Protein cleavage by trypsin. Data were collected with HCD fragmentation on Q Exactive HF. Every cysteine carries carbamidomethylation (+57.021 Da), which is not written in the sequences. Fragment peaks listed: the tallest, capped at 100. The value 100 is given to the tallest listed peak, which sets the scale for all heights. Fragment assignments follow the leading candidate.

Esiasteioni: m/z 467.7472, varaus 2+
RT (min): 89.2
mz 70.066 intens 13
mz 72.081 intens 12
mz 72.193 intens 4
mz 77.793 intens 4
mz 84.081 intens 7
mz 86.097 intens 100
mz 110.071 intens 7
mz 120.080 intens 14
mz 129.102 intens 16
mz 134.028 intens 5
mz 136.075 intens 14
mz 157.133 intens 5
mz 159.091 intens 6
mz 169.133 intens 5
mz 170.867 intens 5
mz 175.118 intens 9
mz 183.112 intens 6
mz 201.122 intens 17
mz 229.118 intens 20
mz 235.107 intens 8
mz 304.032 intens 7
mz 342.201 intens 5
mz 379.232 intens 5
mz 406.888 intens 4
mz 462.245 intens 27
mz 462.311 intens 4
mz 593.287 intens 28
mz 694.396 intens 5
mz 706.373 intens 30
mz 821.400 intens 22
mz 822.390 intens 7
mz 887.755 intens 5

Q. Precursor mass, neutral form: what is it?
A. Using (m/z − 1.00728) × 2, the mass is 933.480 Da.

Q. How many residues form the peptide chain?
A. 8 amino acid residues.

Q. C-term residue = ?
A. R = arginine.

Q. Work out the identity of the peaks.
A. 175.12: y1 +R; 462.25: y4 +GMV; 593.29: y5 +M; 706.37: y6 +L; 821.40: y7 +D; 229.12: b2 +ID; 342.20: b3 +L; 201.12: a2; 72.08: Imm-V; 86.10: Imm-L/I

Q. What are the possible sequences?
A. IDLMGMVR
Estimated probability: 0.98

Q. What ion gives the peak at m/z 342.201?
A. m/z 342.201, ion b3, the first 3 residues (IDL), charge 1+.

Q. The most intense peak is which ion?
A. The peak at m/z 86.097 is Imm-L/I: the immonium ion of leucine or isoleucine.

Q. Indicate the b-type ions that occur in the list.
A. b2 and b3.

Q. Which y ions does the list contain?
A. y1, y4, y5, y6 and y7.